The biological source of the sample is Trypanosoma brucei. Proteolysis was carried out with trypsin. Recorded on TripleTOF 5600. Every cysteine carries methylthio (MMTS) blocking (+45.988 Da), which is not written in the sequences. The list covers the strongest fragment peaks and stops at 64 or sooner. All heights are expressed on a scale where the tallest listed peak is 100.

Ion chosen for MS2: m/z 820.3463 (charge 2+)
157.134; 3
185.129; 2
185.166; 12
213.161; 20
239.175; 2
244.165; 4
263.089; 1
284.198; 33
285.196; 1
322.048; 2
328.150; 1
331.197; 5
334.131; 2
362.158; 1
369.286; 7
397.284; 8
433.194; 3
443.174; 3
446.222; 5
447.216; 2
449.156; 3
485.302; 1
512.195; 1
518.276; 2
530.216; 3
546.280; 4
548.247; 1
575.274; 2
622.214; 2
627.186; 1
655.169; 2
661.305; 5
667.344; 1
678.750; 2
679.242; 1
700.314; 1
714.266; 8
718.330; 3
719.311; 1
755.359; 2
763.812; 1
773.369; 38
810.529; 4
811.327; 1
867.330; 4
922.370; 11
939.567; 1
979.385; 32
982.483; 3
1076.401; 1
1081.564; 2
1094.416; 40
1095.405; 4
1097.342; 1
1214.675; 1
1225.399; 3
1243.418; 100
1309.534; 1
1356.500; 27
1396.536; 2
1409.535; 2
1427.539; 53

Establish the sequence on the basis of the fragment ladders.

The precursor m/z of 820.3463 at charge 2+ translates to a neutral mass of 1638.678 Da.

y ions in order from the C-terminus, measured from water plus a proton (19.018):
y2 244.165: +225.147 = possibly K + P (order not shown)
y3 331.197: +87.032 = S
y4 446.222: +115.025 = D
y5 575.274: +129.052 = E
y7 773.369: +198.095 = possibly P + T (order not shown)
y8 922.370: +149.001 = C(+45.99)
y9 979.385: +57.015 = G
y10 1094.416: +115.031 = D
y11 1243.418: +149.002 = C(+45.99)
y12 1356.500: +113.082 = L/I
y13 1427.539: +71.039 = A
Subtract the last y ion from the whole peptide (MH+): 212.15 = possibly L/I + V (order not shown)

Starting from a proton (1.007), the b series reads from the N-terminus:
b2 213.161: +212.154 = possibly L/I + V (order not shown)
b3 284.198: +71.037 = A
b4 397.284: +113.086 = L/I
b5 546.280: +148.996 = C(+45.99)
b6 661.305: +115.025 = D
b7 718.330: +57.025 = G
b8 867.330: +149.000 = C(+45.99)
b ion 1396.536: +529.206 = an open gap
How far from the last b ion to MH+ minus water? 225.14 = possibly K + P (order not shown)

What the steps support is {212.154}ALCDGC{198.095}EDS{225.147}; they leave the rest open. Any L could be I.

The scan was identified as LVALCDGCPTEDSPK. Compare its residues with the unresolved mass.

212.154 = LV (calculated 212.152)
198.095 = PT (calculated 198.100)
225.147 = PK (calculated 225.148)
The whole peptide comes to 1638.676 Da, against 1638.678 measured.

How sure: 0.99
Ion assignments: 244.165: y2; 331.197: y3; 446.222: y4; 575.274: y5; 773.369: y7; 922.370: y8; 979.385: y9; 1094.416: y10; 1243.418: y11; 622.214: y11^2+; 1356.500: y12; 678.750: y12^2+; 1427.539: y13; 714.266: y13^2+; 763.812: y14^2+; 213.161: b2; 284.198: b3; 397.284: b4; 546.280: b5; 661.305: b6; 718.330: b7; 867.330: b8; 1396.536: b13; 755.359: y7-H2O; 1076.401: y10-H2O; 1225.399: y11-H2O; 1409.535: y13-H2O; 700.314: b7-H2O; 185.166: a2; 369.286: a4; 811.327: precursor-H2O^2+; 157.134: int. AL-CO; 185.129: int. AL; 263.089: int. LC; 328.150: int. PTE; 334.131: int. ALC; 433.194: int. VALC; 443.174: int. PTED; 449.156: int. ALCD; 530.216: int. PTEDS; 285.196: b3 iso1; 679.242: y12^2+ iso1; 1095.405: y10 iso1